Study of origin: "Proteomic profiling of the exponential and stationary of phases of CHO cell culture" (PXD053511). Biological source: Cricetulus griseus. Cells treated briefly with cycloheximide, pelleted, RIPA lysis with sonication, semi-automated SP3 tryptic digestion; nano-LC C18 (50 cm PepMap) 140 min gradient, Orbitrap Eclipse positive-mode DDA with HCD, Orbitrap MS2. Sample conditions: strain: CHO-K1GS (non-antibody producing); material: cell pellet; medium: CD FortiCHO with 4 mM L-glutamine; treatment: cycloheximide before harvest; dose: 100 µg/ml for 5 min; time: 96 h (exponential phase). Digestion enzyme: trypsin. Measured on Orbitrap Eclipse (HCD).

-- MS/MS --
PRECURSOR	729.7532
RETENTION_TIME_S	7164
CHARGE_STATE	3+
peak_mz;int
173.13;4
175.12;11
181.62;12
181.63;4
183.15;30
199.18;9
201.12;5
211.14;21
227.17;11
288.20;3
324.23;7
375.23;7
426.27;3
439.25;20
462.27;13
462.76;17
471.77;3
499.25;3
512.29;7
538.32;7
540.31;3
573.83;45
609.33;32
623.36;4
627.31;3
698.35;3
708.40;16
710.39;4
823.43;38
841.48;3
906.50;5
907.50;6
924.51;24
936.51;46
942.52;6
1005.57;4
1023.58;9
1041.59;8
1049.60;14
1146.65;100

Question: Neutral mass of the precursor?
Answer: 2186.238 Da, obtained as 3 × (m/z − 1.00728).

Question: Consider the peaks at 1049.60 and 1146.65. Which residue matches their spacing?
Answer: Difference 97.05, in line with proline (P) (residue mass 97.05).

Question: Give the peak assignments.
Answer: 175.12 y1 | 288.20 y2 | 375.23 y3 | 462.27 y4 | 609.33 y5 | 708.40 y6 | 823.43 y7 | 936.51 y8 | 1049.60 y9 | 1146.65 y10 | 573.83 y10++ | 623.36 y11++ | 227.17 b2 | 426.27 b4 | 540.31 b5 | 841.48 b8 | 942.52 b9 | 1041.59 b10 | 710.39 b7-H2O | 924.51 b9-H2O | 1023.58 b10-H2O | 199.18 a2 | 173.13 internal-SL-CO | 183.15 internal-PI-CO | 201.12 internal-SL | 211.14 internal-PI | 324.23 internal-PIL | 439.25 internal-PILD | 538.32 internal-PILDV

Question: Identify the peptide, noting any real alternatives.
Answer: LLAQNTSLTVPILDVFSSLR [99%]

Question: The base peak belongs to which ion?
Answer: The ion at m/z 1146.65 is y10, corresponding to the last 10 residues (PILDVFSSLR), charge 1+.

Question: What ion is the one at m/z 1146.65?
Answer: The ion y10 gives the peak at m/z 1146.65; it corresponds to the last 10 residues (PILDVFSSLR), charge 1+.

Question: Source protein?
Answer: Fanconi anemia group D2 protein isoform X1 (Fancd2, A0A9J7GFM5), residues 234 to 253.

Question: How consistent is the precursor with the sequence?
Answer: Calculation gives m/z 729.7510, hence an error of +3.1 ppm.